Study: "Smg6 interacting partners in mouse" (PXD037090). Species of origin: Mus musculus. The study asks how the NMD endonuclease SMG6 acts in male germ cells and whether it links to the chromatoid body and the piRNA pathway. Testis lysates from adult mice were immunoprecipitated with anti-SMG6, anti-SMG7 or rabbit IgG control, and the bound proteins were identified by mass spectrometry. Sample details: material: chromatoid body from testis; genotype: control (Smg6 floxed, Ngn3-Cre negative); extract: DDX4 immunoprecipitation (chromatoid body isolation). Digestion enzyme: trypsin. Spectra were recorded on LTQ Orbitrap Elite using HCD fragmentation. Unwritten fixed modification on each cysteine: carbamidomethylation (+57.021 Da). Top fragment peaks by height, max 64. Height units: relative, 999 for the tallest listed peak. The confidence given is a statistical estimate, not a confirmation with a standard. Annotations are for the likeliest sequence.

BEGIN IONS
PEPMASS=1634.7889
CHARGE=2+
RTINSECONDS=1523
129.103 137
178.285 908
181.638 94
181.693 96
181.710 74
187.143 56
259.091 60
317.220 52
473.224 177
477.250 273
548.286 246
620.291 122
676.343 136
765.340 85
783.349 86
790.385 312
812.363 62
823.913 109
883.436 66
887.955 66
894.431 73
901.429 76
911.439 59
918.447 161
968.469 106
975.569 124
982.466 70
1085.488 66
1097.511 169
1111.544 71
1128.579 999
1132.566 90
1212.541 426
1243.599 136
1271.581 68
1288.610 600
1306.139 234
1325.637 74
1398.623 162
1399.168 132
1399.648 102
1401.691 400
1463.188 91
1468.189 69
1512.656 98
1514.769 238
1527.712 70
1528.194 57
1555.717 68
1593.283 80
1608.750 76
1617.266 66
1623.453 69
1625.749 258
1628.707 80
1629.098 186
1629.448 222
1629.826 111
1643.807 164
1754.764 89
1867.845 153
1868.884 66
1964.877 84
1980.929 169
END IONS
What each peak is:
- y3+, 317.220
- y4+, 477.250
- y5+, 548.286
- y6+, 676.343
- y7+, 790.385
- y8+, 918.447
- y10+, 1128.579
- y11+, 1288.610
- y12+, 1401.691
- y13+, 1514.769
- y14+, 1643.807
- y22++, 1243.599
- y25++, 1463.188
- y26++, 1527.712
- b4+, 473.224
- b5+, 620.291
- b6+, 783.349
- b7+, 911.439
- b8+, 968.469
- b9+, 1097.511
- b10+, 1212.541
- b12+, 1398.623
- b13+, 1512.656
- b14+, 1625.749
- b15+, 1754.764
- b16+, 1867.845
- b17+, 1980.929
- y1-H2O+, 129.103
- y8-NH3+, 901.429
- y10-NH3+, 1111.544
- y11-NH3+, 1271.581
- b6-H2O+, 765.340
- b7-NH3+, 894.431
- b17-NH3++, 982.466
- b25-NH3++, 1468.189
- a2+, 187.143
- internal EE, 259.091
ID: TIEEFYKGEDGENLEILCPLQNQACVAK (prob. 90%)
Mods: only the fixed ones
Chemical formula: C141H222N36O49S2
Precursor mass error: +6.3 ppm
Explained intensity: 66%
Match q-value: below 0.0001
From protein: RING finger protein 17 (Rnf17, Q99MV7)
Residues: 734-761
Taxon: Mus musculus
Measured neutral mass: 3267.563 Da